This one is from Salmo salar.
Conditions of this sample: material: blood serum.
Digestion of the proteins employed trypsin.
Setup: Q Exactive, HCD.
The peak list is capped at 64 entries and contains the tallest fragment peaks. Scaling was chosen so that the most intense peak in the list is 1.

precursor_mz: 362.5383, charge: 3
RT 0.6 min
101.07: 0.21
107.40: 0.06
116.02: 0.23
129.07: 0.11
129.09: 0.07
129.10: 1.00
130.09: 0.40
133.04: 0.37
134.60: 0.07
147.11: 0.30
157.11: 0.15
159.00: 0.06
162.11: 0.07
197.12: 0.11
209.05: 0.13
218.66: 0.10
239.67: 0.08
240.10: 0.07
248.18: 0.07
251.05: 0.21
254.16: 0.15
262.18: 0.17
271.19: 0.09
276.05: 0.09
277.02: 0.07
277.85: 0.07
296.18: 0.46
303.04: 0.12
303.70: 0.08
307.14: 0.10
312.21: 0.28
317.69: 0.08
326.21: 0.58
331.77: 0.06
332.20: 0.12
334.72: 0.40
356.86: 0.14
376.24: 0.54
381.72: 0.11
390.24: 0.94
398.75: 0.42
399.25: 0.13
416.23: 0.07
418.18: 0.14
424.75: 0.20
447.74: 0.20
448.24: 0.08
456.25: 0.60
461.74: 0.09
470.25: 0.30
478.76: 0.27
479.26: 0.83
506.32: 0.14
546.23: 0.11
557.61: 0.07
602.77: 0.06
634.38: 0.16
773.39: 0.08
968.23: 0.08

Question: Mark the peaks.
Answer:
147.11 y1
307.14 y2
773.39 y6
157.11 b2^2
262.18 b4^2
326.21 b5^2
390.24 b6^2
470.25 b7^2
129.10 y1-H2O
130.09 y1-NH3
418.18 y3-NH3
546.23 y4-NH3
296.18 b2-NH3
197.12 b3-NH3^2
506.32 b4-NH3
634.38 b5-NH3
317.69 b5-NH3^2
381.72 b6-NH3^2
461.74 b7-NH3^2
356.86 precursor-NH3^3
101.07 Imm-Q
133.04 Imm-C(cam)

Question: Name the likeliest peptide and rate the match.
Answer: {"RRPLQQC[Carbamidomethyl]K": "confident, 98%"}

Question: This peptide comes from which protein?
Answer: C3/C5 convertase (LOC106563698, A0A1S3L2E5), residues 84 to 91.